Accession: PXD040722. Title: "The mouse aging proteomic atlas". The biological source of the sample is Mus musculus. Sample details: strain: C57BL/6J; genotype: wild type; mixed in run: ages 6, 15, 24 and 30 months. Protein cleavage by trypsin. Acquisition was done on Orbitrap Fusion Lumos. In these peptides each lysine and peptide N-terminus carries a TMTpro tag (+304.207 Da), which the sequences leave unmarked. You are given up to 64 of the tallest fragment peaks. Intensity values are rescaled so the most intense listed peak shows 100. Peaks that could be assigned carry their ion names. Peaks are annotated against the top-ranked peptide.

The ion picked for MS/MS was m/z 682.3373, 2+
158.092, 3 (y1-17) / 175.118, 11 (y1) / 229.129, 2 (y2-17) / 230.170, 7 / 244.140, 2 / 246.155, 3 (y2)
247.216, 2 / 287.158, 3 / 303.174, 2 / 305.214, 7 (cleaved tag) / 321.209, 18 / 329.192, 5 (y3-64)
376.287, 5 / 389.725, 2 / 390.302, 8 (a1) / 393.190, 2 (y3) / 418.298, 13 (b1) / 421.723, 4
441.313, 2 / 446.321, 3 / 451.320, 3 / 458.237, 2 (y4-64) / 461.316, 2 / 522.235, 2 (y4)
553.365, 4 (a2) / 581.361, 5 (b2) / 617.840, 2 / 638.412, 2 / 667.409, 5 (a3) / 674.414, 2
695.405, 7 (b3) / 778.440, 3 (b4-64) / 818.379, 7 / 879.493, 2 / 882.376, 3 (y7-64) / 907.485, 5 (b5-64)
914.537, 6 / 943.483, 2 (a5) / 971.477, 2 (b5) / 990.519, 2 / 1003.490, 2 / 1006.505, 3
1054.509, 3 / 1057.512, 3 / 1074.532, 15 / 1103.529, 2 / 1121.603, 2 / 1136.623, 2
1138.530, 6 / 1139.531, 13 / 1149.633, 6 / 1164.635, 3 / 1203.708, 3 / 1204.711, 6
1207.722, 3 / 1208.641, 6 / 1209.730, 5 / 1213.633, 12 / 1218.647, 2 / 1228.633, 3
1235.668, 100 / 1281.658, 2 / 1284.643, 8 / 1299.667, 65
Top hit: IYNM[+15.9949]EM[+15.9949]AR
Reliability: probable
Lower-ranked matches: nothing close
Mods: oxidation on M4 and oxidation on M6
Theoretical neutral mass: 1362.6596 Da
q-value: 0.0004
Protein's organism: Mus musculus
Residues whose order the peaks leave open: none